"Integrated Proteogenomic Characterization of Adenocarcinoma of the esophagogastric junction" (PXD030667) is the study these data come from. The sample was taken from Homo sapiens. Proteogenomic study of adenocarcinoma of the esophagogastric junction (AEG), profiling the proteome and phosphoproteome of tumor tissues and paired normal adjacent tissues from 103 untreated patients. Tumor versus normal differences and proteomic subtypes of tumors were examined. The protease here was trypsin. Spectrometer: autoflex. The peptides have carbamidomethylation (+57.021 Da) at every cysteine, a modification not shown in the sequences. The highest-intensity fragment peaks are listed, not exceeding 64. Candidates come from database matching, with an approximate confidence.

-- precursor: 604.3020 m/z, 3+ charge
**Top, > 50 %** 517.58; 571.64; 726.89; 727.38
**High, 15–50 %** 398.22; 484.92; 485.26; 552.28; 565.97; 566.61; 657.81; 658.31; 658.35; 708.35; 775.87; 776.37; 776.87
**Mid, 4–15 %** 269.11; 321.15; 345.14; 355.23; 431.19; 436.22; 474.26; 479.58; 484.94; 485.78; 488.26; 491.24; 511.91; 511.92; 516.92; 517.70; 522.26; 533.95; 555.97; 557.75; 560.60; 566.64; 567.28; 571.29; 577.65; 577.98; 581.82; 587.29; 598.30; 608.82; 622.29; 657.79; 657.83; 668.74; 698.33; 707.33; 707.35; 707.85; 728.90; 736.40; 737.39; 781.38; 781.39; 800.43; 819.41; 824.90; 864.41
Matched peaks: [(321.15, "y2-NH3"), (398.22, "b3"), (517.58, "y12³⁺"), (552.28, "y4"), (566.61, "y13³⁺"), (571.29, "b9-NH3²⁺"), (571.64, "p-H3PO4³⁺"), (598.30, "p-H2O³⁺"), (608.82, "y10-H3PO4²⁺"), (657.81, "y10²⁺"), (658.31, "y10²⁺ 13C"), (658.35, "y11-H3PO4²⁺"), (698.33, "y11-H2O²⁺"), (707.35, "y11²⁺"), (726.89, "y12-H3PO4²⁺"), (775.87, "y12²⁺"), (776.37, "y12²⁺ 13C"), (776.87, "y12²⁺ 13C2"), (781.38, "y6"), (800.43, "y13-H3PO4²⁺"), (864.41, "y7-H3PO4")]
Sequences that fit:
1. LFHVRPVT[Phospho]QTDVYR 0.70
2. LFHVRPVTQT[Phospho]DVYR 0.30
The doubt is over which residue is modified.
Protein: Rho-associated protein kinase 2 (ROCK2, O75116); Taxon: Homo sapiens; Measured neutral mass: 1809.884 Da